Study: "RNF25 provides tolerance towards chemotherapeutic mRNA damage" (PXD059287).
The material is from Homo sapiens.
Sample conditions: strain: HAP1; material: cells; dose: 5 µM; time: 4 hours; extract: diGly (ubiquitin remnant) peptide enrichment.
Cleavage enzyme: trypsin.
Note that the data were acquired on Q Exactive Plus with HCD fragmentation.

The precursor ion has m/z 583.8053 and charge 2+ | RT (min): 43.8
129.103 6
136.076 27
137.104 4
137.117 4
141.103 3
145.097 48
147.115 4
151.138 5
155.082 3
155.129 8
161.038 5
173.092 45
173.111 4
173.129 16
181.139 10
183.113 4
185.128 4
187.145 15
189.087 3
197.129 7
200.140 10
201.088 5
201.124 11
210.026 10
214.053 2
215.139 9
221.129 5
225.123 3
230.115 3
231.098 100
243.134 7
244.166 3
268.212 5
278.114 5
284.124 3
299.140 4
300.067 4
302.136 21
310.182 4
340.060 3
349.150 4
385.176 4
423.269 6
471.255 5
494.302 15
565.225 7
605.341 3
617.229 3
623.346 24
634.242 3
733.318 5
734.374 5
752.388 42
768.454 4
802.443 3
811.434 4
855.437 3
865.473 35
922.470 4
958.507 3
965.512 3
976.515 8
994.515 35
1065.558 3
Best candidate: TAELEEALER(+6.02) (confidence 0.99)
Modifications: a heavy SILAC label on R10
Formula: C42[13C]6H81N13O20
Monoisotopic mass: 1165.5922 Da
Intensity explained: 49%
Species: Homo sapiens
Precursor neutral mass: 1165.596 Da
Matched peaks:
mz,ion
145.097,a2
155.082,b2-H2O
173.092,b2
181.139,y1
185.128,int(AL)
201.088,int(AE)
215.139,int(EL-CO)
225.123,int(EL-H2O)
243.134,int(EL)
284.124,b3-H2O
302.136,b3
310.182,y2
423.269,y3
494.302,y4
605.341,y5-H2O
623.346,y5
734.374,y6-H2O
752.388,y6
865.473,y7
994.515,y8
1065.558,y9